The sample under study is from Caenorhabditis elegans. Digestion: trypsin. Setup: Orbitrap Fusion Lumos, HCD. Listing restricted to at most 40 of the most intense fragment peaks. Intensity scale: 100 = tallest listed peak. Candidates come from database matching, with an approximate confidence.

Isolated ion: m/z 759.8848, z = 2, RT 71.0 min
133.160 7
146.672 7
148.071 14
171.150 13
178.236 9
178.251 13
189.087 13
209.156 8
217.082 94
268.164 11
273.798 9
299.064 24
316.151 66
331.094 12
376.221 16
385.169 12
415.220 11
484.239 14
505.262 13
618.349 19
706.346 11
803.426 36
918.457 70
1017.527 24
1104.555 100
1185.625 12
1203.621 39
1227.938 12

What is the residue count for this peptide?
It contains 14 residues.

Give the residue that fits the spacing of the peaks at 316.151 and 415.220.
A residue mass of 99.068, that of valine (V), matches the observed gap of 99.069.

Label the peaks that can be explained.
376.221 y3 +TQK | 505.262 y4 +E | 618.349 y5 +L | 803.426 y7 +GQ | 918.457 y8 +D | 1017.527 y9 +V | 1104.555 y10 +S | 1203.621 y11 +V | 217.082 b2 +SE | 316.151 b3 +V | 415.220 b4 +V | 1185.625 y11-18 | 484.239 b5-18 | 189.087 a2

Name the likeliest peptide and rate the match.
1. SEVVSVDGQLETQK (prob. 99%)

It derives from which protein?
2-oxoacid dehydrogenase acyltransferase catalytic domain-containing protein (dlat-2, O45279), residues 272 to 285.

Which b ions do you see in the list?
b2, b3 and b4.